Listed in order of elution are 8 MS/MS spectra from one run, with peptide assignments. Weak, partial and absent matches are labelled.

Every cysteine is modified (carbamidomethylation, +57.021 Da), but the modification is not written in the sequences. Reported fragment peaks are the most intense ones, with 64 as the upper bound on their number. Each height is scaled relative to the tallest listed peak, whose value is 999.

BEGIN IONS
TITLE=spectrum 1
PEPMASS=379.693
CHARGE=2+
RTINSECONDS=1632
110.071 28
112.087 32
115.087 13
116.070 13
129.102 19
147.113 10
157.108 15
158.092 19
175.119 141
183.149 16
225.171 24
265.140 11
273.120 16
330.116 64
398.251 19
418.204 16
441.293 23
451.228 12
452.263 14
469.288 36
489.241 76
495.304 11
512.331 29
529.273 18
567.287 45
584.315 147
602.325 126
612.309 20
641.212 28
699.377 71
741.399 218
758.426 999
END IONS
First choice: SAAPAADR, tentative
Neutral mass: 757.371 Da
Ions assigned: 175.119 -> y1+ | 529.273 -> y5+ | 265.140 -> y5++ | 157.108 -> y1-H2O+ | 158.092 -> y1-NH3+ | 273.120 -> y2-NH3+ | 451.228 -> b6-H2O+ | 112.087 -> R-NH3 immonium

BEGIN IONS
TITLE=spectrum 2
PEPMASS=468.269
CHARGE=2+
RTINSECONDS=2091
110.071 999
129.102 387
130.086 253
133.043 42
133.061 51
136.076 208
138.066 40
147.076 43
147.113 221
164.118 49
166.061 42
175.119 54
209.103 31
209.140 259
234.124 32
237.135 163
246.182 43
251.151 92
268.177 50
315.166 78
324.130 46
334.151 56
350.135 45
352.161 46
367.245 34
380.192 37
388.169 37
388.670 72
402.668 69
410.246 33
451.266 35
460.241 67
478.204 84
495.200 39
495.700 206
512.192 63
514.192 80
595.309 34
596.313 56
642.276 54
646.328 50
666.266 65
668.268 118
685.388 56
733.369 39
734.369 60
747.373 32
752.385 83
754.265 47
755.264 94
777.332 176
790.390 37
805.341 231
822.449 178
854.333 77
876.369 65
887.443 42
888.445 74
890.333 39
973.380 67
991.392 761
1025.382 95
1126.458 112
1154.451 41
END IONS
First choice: LHELKPAQ, tentative
Neutral mass: 934.523 Da
Ions assigned: 147.076 -> y1+ | 315.166 -> y3+ | 685.388 -> y6+ | 822.449 -> y7+ | 251.151 -> b2+ | 380.192 -> b3+ | 110.071 -> H immonium

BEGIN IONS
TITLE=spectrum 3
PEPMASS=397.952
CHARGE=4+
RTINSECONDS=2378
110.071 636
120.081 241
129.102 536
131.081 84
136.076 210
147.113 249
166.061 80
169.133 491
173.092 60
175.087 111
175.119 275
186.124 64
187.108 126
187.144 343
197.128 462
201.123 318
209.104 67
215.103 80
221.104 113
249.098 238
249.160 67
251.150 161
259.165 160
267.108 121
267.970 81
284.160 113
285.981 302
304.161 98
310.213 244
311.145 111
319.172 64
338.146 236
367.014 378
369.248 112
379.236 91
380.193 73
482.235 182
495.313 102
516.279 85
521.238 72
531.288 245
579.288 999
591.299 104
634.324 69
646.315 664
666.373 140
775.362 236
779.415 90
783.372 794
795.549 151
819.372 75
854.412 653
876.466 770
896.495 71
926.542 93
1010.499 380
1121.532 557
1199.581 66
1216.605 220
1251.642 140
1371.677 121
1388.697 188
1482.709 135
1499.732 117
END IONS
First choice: AEHLQGVAHDNLER, firm
Formula: C66H105N23O23; Calculated mass: 1587.7754 Da; Neutral mass: 1587.779 Da
Ions assigned: 175.119 -> y1+ | 304.161 -> y2+ | 531.288 -> y4+ | 646.315 -> y5+ | 783.372 -> y6+ | 854.412 -> y7+ | 1010.499 -> y9+ | 380.193 -> y10+++ | 1251.642 -> y11+ | 1388.697 -> y12+ | 338.146 -> b3+ | 579.288 -> b5+ | 1121.532 -> y10-NH3+ | 1371.677 -> y12-NH3+ | 1499.732 -> y13-H2O+ | 521.238 -> b10-NH3++ | 173.092 -> a2+ | 209.104 -> int. AH | 249.098 -> int. EH-H2O | 251.150 -> int. HL | 267.108 -> int. EH | 110.071 -> H immonium

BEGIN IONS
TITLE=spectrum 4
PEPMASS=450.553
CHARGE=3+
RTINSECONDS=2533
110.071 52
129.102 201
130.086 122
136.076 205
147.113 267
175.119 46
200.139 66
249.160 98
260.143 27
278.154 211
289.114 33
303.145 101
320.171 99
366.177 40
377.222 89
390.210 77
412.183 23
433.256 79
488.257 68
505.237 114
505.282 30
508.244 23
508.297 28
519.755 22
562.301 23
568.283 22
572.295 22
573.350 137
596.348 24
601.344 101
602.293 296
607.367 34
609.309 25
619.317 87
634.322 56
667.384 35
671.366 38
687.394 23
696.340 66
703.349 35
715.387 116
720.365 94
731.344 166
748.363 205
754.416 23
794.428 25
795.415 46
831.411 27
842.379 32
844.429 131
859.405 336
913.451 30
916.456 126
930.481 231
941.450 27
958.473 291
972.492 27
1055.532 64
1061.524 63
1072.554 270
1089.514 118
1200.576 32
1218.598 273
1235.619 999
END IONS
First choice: RYELGEPDASGR, firm
Formula: C56H88N18O21; Calculated mass: 1348.6371 Da; Neutral mass: 1348.637 Da
Ions assigned: 175.119 -> y1+ | 390.210 -> y4+ | 505.237 -> y5+ | 602.293 -> y6+ | 731.344 -> y7+ | 366.177 -> y7++ | 320.171 -> b2+ | 562.301 -> b4+ | 619.317 -> b5+ | 748.363 -> b6+ | 303.145 -> b2-NH3+ | 720.365 -> a6+ | 136.076 -> Y immonium

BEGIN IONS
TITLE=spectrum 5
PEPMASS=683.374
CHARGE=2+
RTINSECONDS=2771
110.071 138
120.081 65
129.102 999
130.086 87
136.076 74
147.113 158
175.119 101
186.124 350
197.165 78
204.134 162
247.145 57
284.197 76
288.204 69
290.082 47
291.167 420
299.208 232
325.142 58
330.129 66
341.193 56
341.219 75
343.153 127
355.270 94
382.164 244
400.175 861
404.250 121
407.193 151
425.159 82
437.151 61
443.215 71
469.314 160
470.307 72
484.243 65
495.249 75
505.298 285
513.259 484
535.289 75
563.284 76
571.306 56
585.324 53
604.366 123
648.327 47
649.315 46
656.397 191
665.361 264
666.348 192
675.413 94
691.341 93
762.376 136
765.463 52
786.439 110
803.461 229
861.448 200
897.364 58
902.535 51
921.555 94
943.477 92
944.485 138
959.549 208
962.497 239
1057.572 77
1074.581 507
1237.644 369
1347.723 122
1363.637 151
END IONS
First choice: KYDGVQAVTISGK, firm
Formula: C60H100N16O20; Calculated mass: 1364.7300 Da; Neutral mass: 1364.733 Da
Ions assigned: 147.113 -> y1+ | 204.134 -> y2+ | 291.167 -> y3+ | 404.250 -> y4+ | 505.298 -> y5+ | 604.366 -> y6+ | 803.461 -> y8+ | 902.535 -> y9+ | 959.549 -> y10+ | 1074.581 -> y11+ | 1237.644 -> y12+ | 407.193 -> b3+ | 563.284 -> b5+ | 691.341 -> b6+ | 762.376 -> b7+ | 861.448 -> b8+ | 962.497 -> b9+ | 129.102 -> y1-H2O+ | 130.086 -> y1-NH3+ | 186.124 -> y2-H2O+ | 786.439 -> y8-NH3+ | 944.485 -> b9-H2O+ | 1057.572 -> b10-H2O+ | 535.289 -> a5+ | 136.076 -> Y immonium

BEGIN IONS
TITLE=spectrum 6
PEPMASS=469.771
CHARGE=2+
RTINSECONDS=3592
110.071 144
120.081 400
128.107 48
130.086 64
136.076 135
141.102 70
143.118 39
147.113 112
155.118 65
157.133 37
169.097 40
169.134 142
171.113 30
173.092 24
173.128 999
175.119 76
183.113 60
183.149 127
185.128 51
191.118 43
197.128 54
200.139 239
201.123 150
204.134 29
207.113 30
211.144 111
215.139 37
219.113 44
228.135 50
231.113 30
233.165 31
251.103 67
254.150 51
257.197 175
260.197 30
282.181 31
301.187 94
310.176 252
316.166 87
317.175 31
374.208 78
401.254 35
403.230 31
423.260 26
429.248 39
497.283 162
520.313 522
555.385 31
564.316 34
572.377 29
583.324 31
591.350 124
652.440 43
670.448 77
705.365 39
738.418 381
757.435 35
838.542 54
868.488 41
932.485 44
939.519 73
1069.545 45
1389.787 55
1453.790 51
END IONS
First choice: SIFAPIYK, firm
Formula: C47H71N9O11; Calculated mass: 937.5273 Da; Neutral mass: 937.527 Da
Ions assigned: 147.113 -> y1+ | 310.176 -> y2+ | 423.260 -> y3+ | 520.313 -> y4+ | 591.350 -> y5+ | 738.418 -> y6+ | 201.123 -> b2+ | 130.086 -> y1-NH3+ | 183.113 -> b2-H2O+ | 173.128 -> a2+ | 141.102 -> int. AP-CO | 169.097 -> int. AP | 183.149 -> int. PI-CO | 191.118 -> int. FA-CO | 211.144 -> int. PI | 219.113 -> int. FA | 282.181 -> int. API | 316.166 -> int. FAP | 374.208 -> int. PIY | 429.248 -> int. IFAP | 120.081 -> F immonium | 136.076 -> Y immonium

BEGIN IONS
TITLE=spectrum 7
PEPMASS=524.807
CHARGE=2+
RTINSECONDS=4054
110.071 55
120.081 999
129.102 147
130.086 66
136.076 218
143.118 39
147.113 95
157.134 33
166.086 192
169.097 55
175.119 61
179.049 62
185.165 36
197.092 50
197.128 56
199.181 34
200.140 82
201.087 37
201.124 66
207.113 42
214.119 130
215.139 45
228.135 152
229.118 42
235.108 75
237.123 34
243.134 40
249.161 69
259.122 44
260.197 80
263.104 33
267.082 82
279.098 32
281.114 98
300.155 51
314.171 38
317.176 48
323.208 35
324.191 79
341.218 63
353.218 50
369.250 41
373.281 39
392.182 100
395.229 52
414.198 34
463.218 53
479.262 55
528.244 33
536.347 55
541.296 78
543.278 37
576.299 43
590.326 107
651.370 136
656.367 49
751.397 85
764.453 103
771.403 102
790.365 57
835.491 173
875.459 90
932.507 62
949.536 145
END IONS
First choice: VNALDYLLK, tentative or VNAIDYLLK, tentative
Neutral mass: 1047.599 Da
Ions assigned under the best match: 147.113 -> y1+ | 260.197 -> y2+ | 373.281 -> y3+ | 536.347 -> y4+ | 651.370 -> y5+ | 764.453 -> y6+ | 835.491 -> y7+ | 949.536 -> y8+ | 214.119 -> b2+ | 129.102 -> y1-H2O+ | 130.086 -> y1-NH3+ | 932.507 -> y8-NH3+ | 197.092 -> b2-NH3+ | 771.403 -> b7-H2O+ | 300.155 -> int. ALD | 392.182 -> int. LDY | 414.198 -> int. NALD | 463.218 -> int. ALDY | 136.076 -> Y immonium

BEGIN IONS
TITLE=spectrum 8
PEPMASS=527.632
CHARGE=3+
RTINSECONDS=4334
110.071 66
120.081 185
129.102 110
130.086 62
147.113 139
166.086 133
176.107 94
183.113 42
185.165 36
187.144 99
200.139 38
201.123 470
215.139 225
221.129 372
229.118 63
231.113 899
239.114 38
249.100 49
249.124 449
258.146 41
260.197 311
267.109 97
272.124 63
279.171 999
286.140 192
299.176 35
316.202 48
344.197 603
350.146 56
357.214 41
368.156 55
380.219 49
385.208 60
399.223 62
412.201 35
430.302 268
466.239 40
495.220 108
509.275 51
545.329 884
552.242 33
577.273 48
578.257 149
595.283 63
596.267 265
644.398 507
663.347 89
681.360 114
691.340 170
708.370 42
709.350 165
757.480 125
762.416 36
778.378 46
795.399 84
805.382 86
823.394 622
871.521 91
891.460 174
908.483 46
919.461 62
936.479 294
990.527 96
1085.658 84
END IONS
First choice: DIEHTLNLVDGILK isolated at M+1, good
Formula: C70H118N18O23; Calculated mass: 1578.8617 Da; Neutral mass: 1579.874 Da (M+1 peak)
Ions assigned: 147.113 -> y1+ | 260.197 -> y2+ | 187.144 -> y3++ | 430.302 -> y4+ | 545.329 -> y5+ | 644.398 -> y6+ | 757.480 -> y7+ | 871.521 -> y8+ | 1085.658 -> y10+ | 229.118 -> b2+ | 495.220 -> b4+ | 596.267 -> b5+ | 709.350 -> b6+ | 823.394 -> b7+ | 412.201 -> b7++ | 936.479 -> b8+ | 129.102 -> y1-H2O+ | 130.086 -> y1-NH3+ | 578.257 -> b5-H2O+ | 691.340 -> b6-H2O+ | 805.382 -> b7-H2O+ | 509.275 -> b9-H2O++ | 201.123 -> a2+ | 681.360 -> a6+ | 795.399 -> a7+ | 908.483 -> a8+ | 215.139 -> int. TL | 239.114 -> int. HT | 249.100 -> int. EH-H2O | 267.109 -> int. EH | 272.124 -> int. VDG | 286.140 -> int. DGI | 350.146 -> int. EHT-H2O | 368.156 -> int. EHT | 385.208 -> int. LVDG | 399.223 -> int. DGIL | 466.239 -> int. HTLN | 110.071 -> H immonium

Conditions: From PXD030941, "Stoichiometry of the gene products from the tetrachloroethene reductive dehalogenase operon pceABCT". Sonication lysis, ultracentrifugation into soluble and membrane fractions, RapiGest, reduction/alkylation, Trypsin/LysC digestion, C18 stage tip; nanoLC C18 150 min gradient on Orbitrap Exploris 480, DDA top10 HCD. enzyme=trypsin. What were the spectra measured on? Orbitrap Exploris 480.